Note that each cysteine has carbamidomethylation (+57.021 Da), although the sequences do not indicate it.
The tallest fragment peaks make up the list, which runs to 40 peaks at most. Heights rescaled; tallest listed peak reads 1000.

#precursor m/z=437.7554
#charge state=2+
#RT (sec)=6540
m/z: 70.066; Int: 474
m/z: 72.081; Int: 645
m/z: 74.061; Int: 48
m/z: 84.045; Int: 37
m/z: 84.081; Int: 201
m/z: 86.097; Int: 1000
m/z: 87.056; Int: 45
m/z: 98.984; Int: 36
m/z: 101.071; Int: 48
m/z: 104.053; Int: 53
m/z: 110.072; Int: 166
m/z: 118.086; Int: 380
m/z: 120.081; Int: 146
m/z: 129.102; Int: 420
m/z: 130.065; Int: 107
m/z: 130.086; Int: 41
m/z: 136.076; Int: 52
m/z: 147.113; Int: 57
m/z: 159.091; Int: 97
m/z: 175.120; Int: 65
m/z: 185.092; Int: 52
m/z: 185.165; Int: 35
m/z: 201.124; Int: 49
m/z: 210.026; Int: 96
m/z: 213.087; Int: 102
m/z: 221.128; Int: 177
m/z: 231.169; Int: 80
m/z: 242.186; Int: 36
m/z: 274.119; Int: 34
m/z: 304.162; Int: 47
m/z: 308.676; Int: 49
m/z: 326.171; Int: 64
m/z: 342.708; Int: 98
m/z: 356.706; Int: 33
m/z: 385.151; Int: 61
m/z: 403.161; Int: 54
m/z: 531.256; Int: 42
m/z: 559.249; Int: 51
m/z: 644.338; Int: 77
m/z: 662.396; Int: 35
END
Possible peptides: {"IKESWLV": "favoured"}
Measured neutral mass: 873.496 Da
Peak identities:
m/z 118.086: y1
m/z 231.169: y2
m/z 242.186: b2
m/z 644.338: b5
m/z 274.119: int SW
m/z 385.151: int ESW-H2O
m/z 403.161: int ESW
m/z 531.256: int KESW
m/z 72.081: imm V
m/z 84.045: imm E-H2O
m/z 84.081: imm K-NH3
m/z 86.097: imm L/I
m/z 159.091: imm W

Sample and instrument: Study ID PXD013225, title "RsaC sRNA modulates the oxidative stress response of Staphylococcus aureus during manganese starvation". The material is from Staphylococcus aureus. Sample conditions: material: cytoplasmic proteins; method: label-free nanoLC-MS/MS. The protease here was trypsin.